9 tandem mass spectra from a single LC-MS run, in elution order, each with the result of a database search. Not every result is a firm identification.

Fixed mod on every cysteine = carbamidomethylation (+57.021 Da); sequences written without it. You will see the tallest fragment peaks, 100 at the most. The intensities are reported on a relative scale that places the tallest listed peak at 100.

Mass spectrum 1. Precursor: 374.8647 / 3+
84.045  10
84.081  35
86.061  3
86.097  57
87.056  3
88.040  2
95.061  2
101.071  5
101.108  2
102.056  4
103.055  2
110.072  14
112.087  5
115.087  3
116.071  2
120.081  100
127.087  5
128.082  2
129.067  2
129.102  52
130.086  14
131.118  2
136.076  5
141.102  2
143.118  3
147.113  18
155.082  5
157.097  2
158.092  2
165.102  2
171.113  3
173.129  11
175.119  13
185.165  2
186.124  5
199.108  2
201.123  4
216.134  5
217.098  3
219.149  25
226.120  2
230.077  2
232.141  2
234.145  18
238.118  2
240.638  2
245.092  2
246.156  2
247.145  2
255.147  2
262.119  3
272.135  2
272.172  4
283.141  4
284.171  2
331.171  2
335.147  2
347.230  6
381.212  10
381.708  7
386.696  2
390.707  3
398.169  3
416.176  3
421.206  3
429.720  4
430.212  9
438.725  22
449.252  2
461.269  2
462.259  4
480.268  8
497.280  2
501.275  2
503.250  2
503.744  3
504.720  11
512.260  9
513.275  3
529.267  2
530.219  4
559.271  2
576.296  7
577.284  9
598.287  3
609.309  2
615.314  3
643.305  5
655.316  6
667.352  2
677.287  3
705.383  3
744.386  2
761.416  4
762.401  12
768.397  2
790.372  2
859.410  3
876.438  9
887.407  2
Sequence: VFNGKDN(deam)ISK
Conf.: 85%
Alternative assignments: VFN(deam)GKDNISK (10%)
Error: +0.5 ppm
Assignments, assuming the first: immonium K-NH3 at 84.08; immonium L/I at 86.10; immonium N at 87.06; immonium D at 88.04; immonium K at 101.11; immonium F at 120.08; y1-H2O at 129.10; y1-NH3 at 130.09; y1 at 147.11; int IS-CO at 173.13; int GK at 186.12; int IS at 201.12; y2-H2O at 216.13; a2 at 219.15; y2 at 234.15; b2 at 247.15; int FN at 262.12; b6^2 at 331.17; y3 at 347.23; y7^2 at 381.71; int GKDN(deam) at 416.18; y8-H2O^2 at 429.72; y8-NH3^2 at 430.21; y8^2 at 438.73; y4 at 462.26; y9-H2O^2 at 503.25; y9-NH3^2 at 503.74; y9^2 at 512.26; y5-H2O at 559.27; y5 at 577.28; y6 at 705.38; y7-H2O at 744.39; y7 at 762.40; y8-NH3 at 859.41; y8 at 876.44

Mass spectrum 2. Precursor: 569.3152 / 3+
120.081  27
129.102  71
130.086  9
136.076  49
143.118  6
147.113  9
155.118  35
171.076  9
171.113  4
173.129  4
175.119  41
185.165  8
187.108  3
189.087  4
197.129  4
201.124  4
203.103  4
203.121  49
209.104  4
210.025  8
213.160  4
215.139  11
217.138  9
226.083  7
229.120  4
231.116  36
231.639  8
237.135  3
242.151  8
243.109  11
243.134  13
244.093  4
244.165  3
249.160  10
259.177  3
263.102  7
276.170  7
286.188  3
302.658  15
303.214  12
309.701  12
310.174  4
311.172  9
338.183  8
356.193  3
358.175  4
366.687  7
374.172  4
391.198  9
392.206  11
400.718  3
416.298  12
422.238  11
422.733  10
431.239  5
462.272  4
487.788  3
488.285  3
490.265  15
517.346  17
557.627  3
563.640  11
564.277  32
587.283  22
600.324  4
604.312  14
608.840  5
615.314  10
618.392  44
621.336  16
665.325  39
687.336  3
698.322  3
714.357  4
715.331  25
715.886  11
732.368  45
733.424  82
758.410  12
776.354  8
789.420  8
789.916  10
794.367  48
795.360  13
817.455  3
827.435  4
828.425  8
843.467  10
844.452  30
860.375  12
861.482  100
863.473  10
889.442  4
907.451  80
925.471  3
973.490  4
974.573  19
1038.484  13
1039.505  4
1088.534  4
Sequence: KFDVNQLQN(deam)TTIKR
Conf.: 99%
Alternative assignments: none in contention
Error: +4.6 ppm
Assignments: immonium F at 120.08; y1 at 175.12; int TI-H2O at 197.13; int TT at 203.10; int TI at 215.14; int QL at 242.15; int NQ at 243.11; int QN(deam) at 244.09; y4^2 at 259.18; int FD at 263.10; b2 at 276.17; y2-NH3 at 286.19; b5^2 at 302.66; y2 at 303.21; y5^2 at 309.70; int NQL at 356.19; b6-NH3^2 at 358.18; b6^2 at 366.69; b3-NH3 at 374.17; b3 at 391.20; y3 at 416.30; y7-H2O^2 at 422.24; y7-NH3^2 at 422.73; y7^2 at 431.24; a4 at 462.27; y8^2 at 487.79; b4 at 490.27; y4 at 517.35; p-NH3^3 at 563.64; b5-NH3 at 587.28; y10-NH3^2 at 600.32; b5 at 604.31; y10^2 at 608.84; y5 at 618.39; b6-H2O at 714.36; y12^2 at 715.89; b6 at 732.37; y6 at 733.42; y13^2 at 789.42; y13^2 iso1 at 789.92; b7-H2O at 827.44; b7-NH3 at 828.43; y7-H2O at 843.47; y7-NH3 at 844.45; y7 at 861.48; y8 at 974.57; b9 at 1088.53

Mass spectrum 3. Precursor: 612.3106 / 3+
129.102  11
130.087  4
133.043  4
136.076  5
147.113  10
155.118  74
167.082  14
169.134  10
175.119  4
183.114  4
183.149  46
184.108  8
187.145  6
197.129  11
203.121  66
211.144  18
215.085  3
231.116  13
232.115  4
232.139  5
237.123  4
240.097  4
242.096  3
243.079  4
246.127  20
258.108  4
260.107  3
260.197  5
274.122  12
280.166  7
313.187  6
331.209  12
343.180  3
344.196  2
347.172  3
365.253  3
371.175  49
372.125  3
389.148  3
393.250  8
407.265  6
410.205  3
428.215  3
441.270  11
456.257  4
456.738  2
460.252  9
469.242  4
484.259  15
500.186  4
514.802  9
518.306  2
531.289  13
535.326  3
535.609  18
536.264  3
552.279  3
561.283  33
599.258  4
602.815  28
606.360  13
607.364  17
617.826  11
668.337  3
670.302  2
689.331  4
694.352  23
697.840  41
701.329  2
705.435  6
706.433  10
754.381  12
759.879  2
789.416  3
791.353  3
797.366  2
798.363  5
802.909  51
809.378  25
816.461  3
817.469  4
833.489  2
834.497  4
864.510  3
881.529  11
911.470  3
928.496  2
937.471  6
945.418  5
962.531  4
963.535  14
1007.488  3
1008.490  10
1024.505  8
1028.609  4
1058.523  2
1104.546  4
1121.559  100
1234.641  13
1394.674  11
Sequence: VMPICLPSKDYAEVGR
Conf.: 70%
Alternative assignments: VMPICLPSKN(deam)YAEVGR (20%)
Assignments, assuming the first: immonium C(cam) at 133.04; immonium Y at 136.08; y1 at 175.12; int PI-CO at 183.15; a2 at 203.12; int PI at 211.14; b2 at 231.12; y2 at 232.14; int IC-CO at 246.13; int IC at 274.12; int PSK at 313.19; y3 at 331.21; int PIC at 371.18; int PSKD at 428.22; y4 at 460.25; y8^2 at 469.24; int PICL at 484.26; y5 at 531.29; y14^3 at 535.61; y10-H2O^2 at 552.28; y10^2 at 561.28; y11^2 at 617.83; y12-NH3^2 at 689.33; y6 at 694.35; y12^2 at 697.84; y13^2 at 754.38; y14^2 at 802.91; y7 at 809.38; y8 at 937.47; y9-NH3 at 1007.49; y9 at 1024.51; y10 at 1121.56; y11 at 1234.64; y12 at 1394.67

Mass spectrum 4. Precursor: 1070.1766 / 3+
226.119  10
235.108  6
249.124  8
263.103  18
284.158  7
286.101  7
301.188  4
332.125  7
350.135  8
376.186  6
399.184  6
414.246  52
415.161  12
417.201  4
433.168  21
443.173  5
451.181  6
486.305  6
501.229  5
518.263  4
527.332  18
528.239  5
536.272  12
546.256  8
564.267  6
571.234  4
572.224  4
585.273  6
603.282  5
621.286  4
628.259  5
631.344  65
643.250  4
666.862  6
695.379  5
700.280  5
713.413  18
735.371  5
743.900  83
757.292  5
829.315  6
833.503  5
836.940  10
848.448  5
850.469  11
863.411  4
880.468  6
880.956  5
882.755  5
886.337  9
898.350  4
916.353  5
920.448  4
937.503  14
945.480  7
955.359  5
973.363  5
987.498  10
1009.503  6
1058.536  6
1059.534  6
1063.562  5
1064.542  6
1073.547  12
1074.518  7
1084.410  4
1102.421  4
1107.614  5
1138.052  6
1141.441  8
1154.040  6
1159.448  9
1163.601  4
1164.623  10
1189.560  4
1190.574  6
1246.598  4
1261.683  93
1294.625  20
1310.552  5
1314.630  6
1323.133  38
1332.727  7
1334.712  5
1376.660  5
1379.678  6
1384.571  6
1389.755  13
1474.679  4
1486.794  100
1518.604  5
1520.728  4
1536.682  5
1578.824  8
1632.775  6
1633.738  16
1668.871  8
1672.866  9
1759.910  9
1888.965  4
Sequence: FN(deam)STLGPSEEQEESWPGAPGGLSHWLPAAR
Conf.: 99%
Alternative assignments: none in contention
Error: +5.7 ppm
Assignments: int PGA at 226.12; a2 at 235.11; b2 at 263.10; b3-H2O at 332.13; b3 at 350.14; y4 at 414.25; int N(deam)STL at 417.20; b4-H2O at 433.17; b4 at 451.18; y5 at 527.33; a5 at 536.27; b5-H2O at 546.26; b5 at 564.27; int PSEEQ at 571.23; b6-H2O at 603.28; b6 at 621.29; y12^2 at 631.34; y13^2 at 666.86; y14^2 at 695.38; int PSEEQE at 700.28; y6 at 713.41; y15^2 at 743.90; y16^2 at 836.94; y7 at 850.47; y17^2 at 880.47; y8 at 937.50; y19^2 at 1009.50; y20-H2O^2 at 1064.54; y20^2 at 1073.55; y10 at 1107.61; y21^2 at 1138.05; y11 at 1164.62; y12 at 1261.68; y24^2 at 1294.63; y25-NH3^2 at 1314.63; y25^2 at 1323.13; y13 at 1332.73; y26^2 at 1379.68; y14 at 1389.76; y15 at 1486.79; y16 at 1672.87; y17 at 1759.91; y18 at 1888.97

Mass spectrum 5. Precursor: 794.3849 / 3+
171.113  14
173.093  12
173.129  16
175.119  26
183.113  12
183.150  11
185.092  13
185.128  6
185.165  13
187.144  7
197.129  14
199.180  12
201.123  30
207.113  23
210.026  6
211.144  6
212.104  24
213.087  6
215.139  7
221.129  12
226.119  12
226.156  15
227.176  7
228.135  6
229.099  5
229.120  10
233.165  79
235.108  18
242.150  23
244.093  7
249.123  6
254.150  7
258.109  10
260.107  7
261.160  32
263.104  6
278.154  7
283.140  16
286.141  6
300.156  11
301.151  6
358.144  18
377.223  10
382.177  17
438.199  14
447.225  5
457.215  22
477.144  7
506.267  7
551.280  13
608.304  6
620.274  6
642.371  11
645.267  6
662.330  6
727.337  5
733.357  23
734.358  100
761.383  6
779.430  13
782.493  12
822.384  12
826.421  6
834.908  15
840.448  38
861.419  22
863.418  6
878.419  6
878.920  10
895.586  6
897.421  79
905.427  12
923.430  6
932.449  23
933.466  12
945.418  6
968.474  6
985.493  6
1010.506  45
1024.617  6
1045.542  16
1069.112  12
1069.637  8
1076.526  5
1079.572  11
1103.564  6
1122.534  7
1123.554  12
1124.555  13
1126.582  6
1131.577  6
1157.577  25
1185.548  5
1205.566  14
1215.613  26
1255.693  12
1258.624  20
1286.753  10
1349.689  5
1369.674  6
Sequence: FISGSMAGATAQTFIYPMEVMK selected as M+1
Conf.: 90%
Alternative assignments: none in contention
Assignments: a2 at 233.17; int MAG at 260.11; b2 at 261.16; y2 at 278.15; int TAQ-H2O at 283.14; int TAQ at 301.15; int PME at 358.14; y3 at 377.22; int PMEV at 457.22; y4 at 506.27; y5-NH3 at 620.27; y6 at 734.36; b9 at 822.38; y15-H2O^2 at 834.91; y7 at 897.42; b10-H2O at 905.43; b10 at 923.43; y8 at 1010.51; b12 at 1122.53; y9 at 1157.58; b13-H2O at 1205.57; y10 at 1258.62

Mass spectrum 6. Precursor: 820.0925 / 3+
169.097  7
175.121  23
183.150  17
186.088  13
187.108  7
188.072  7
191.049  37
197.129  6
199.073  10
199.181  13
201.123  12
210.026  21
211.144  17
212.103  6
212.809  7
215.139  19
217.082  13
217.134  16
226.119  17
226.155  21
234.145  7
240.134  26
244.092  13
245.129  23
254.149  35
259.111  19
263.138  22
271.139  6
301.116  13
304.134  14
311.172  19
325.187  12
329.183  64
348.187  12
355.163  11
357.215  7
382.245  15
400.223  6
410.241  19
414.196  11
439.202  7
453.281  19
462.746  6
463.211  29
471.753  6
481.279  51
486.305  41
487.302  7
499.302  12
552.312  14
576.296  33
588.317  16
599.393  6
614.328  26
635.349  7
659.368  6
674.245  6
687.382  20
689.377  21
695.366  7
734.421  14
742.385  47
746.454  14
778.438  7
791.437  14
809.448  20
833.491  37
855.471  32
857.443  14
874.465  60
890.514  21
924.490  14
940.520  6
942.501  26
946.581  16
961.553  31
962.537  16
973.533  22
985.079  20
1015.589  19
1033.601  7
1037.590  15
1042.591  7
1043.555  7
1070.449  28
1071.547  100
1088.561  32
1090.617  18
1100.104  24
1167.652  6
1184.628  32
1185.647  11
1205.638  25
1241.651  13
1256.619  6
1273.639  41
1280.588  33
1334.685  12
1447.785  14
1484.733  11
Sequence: RQTLDQLSEIGQDVGQLLDNSK selected as M+1
Conf.: 90%
Alternative assignments: none in contention
Assignments: y2 at 234.15; int GQD at 301.12; int QLS-H2O at 311.17; int QLS at 329.18; y3 at 348.19; y7-H2O^2 at 400.22; int IGQD at 414.20; b8-H2O^2 at 462.75; y4 at 463.21; b8^2 at 471.75; b4 at 499.30; y5 at 576.30; b5 at 614.33; y6 at 689.38; b6 at 742.39; b7 at 855.47; y8-NH3 at 857.44; y8 at 874.47; b8-H2O at 924.49; b8 at 942.50; y9 at 973.53; a9 at 1043.56; b9 at 1071.55; y10 at 1088.56; b10 at 1184.63; b11 at 1241.65; y12-NH3 at 1256.62; y12 at 1273.64; b13 at 1484.73

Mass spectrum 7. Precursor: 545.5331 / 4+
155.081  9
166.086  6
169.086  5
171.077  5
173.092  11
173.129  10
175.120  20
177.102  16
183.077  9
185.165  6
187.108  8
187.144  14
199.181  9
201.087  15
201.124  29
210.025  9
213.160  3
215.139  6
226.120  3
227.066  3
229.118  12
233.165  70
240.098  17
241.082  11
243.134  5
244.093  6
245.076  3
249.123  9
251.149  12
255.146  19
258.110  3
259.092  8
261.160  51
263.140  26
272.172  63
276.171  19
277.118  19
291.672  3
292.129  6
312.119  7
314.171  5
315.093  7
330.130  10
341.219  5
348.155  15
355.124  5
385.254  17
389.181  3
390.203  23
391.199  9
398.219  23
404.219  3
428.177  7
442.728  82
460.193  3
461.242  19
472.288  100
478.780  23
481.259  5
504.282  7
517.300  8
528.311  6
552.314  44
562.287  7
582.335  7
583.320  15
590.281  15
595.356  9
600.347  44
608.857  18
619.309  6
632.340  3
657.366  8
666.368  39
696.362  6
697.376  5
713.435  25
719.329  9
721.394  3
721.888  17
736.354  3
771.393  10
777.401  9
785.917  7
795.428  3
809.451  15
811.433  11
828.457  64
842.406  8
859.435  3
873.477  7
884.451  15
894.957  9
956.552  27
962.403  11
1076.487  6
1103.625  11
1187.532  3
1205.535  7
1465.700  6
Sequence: LFEAEEQDLFKDIQSLPR selected as M+1
Conf.: 90%
Alternative assignments: none in contention
Assignments: int EA-CO at 173.09; int SL-CO at 173.13; y1 at 175.12; int EA-H2O at 183.08; int EA at 201.09; int SL at 201.12; int DL at 229.12; a2 at 233.17; int EQ-H2O at 240.10; int EE-H2O at 241.08; int QD at 244.09; int FE-CO at 249.12; y2-NH3 at 255.15; int EQ at 258.11; int EE at 259.09; b2 at 261.16; y2 at 272.17; int FK at 276.17; int FE at 277.12; y5-H2O^2 at 291.67; int EAE-H2O at 312.12; int EAE at 330.13; int FEA at 348.16; y3 at 385.25; b3 at 390.20; int FKD at 391.20; b4 at 461.24; y4 at 472.29; y8^2 at 478.78; int DLFK at 504.28; y9^2 at 552.31; a5 at 562.29; y5-H2O at 582.34; y5-NH3 at 583.32; b5 at 590.28; y5 at 600.35; y10^2 at 608.86; y11-H2O^2 at 657.37; y11^2 at 666.37; y6 at 713.44; b6 at 719.33; y12-H2O^2 at 721.39; y12-NH3^2 at 721.89; y13-H2O^2 at 785.92; y7-NH3 at 811.43; y7 at 828.46; y14^2 at 859.44; y15^2 at 894.96; y8 at 956.55; b8 at 962.40; y9 at 1103.63; b10-NH3 at 1205.54; b12 at 1465.70

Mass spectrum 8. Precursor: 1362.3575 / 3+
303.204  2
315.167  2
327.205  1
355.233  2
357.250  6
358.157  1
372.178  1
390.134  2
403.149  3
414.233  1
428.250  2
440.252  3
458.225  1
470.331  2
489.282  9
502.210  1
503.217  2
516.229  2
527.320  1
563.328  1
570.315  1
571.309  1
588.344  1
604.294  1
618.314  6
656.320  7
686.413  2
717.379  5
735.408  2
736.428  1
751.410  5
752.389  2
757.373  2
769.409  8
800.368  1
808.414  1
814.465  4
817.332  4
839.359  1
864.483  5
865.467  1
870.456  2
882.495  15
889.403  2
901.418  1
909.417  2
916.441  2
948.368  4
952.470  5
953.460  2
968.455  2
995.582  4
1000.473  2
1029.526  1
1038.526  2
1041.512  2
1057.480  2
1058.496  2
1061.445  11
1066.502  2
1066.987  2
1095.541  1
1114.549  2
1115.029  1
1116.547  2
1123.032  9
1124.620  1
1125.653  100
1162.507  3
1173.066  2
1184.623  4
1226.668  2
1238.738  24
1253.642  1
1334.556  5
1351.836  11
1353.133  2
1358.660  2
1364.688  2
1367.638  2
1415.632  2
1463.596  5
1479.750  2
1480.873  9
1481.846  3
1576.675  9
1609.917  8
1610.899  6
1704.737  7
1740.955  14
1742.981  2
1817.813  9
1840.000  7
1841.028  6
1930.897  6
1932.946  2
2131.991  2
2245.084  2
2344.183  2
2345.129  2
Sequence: GHYGSWEMITGDEIQILSNLVMEELLPTLQTDLLPK selected as M+1
Conf.: 55%
Alternative assignments: GHYGSWEMITGDEIQILSN(deam)LVMEELLPTLQTDLLPK (35%)
Assignments, assuming the first: int LSN at 315.17; int NLV at 327.21; int IQI at 355.23; y3 at 357.25; b3 at 358.16; int EEL at 372.18; int MEE at 390.13; int TGDE at 403.15; int ILSN at 428.25; int PTLQ at 440.25; int LQTD at 458.23; y4 at 470.33; b5 at 502.21; int MEEL at 503.22; y10^2 at 563.33; y6 at 686.41; y7 at 814.47; b7 at 817.33; b16^2 at 909.42; b8 at 948.37; b18-H2O^2 at 1000.47; b19-H2O^2 at 1057.48; b9 at 1061.45; b19^2 at 1066.50; b20^2 at 1123.03; y10 at 1125.65; b10 at 1162.51; y11 at 1238.74; b12 at 1334.56; y12 at 1351.84; b13 at 1463.60; y13 at 1480.87; b14 at 1576.68; y14 at 1609.92; b15 at 1704.74; y15 at 1740.96; b16 at 1817.81; y16 at 1840.00; b17 at 1930.90; b19 at 2131.99; b20 at 2245.08

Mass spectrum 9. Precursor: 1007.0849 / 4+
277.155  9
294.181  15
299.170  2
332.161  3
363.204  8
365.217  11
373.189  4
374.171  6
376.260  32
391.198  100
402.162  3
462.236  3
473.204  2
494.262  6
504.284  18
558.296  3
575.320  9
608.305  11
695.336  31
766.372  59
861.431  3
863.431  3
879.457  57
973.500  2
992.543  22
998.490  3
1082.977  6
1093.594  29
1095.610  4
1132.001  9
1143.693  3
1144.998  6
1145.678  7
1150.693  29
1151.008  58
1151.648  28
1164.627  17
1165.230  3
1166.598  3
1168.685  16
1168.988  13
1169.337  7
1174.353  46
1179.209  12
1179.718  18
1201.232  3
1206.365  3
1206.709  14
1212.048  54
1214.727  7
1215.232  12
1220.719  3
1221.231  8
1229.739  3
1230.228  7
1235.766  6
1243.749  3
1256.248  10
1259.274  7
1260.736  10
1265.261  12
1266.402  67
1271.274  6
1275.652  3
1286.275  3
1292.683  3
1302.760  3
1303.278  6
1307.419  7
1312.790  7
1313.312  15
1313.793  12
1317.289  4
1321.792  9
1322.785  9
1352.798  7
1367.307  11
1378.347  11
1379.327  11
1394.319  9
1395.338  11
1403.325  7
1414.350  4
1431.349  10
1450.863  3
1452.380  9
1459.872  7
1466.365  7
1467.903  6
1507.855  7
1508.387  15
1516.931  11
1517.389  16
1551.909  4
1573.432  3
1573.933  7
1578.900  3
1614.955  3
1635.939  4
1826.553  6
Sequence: NLYIAGFSLLLSFLLRRLVTLISQQATLLASNEAFK selected as M+1
Conf.: 85%
Alternative assignments: none in contention
Assignments: y2-NH3 at 277.16; y2 at 294.18; a3 at 363.20; y3 at 365.22; b3-H2O at 373.19; b3-NH3 at 374.17; b3 at 391.20; int ASNE at 402.16; y4 at 494.26; b4 at 504.28; b5-NH3 at 558.30; b5 at 575.32; y5 at 608.31; y6 at 695.34; y7 at 766.37; y8 at 879.46; y9 at 992.54; y10 at 1093.59; y11 at 1164.63; y32^3 at 1174.35; y33^3 at 1212.05; b33^3 at 1220.72; b22^2 at 1259.27; y34^3 at 1266.40; y12-NH3 at 1275.65; y12 at 1292.68; b26^2 at 1466.37; b27-NH3^2 at 1508.39; b28^2 at 1573.43; b28^2 iso1 at 1573.93; y29-NH3^2 at 1614.96

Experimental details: Source species: Homo sapiens. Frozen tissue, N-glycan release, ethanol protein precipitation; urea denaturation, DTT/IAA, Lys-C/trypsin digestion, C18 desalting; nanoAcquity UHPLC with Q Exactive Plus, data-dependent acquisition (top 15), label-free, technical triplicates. Conditions of this sample: material: lung tissue; clinical group: adjacent non-malignant lung tissue; method: nanoLC-MS/MS, Q Exactive Plus, data-dependent, label-free. The sample was digested using trypsin. Peptides were fragmented with HCD.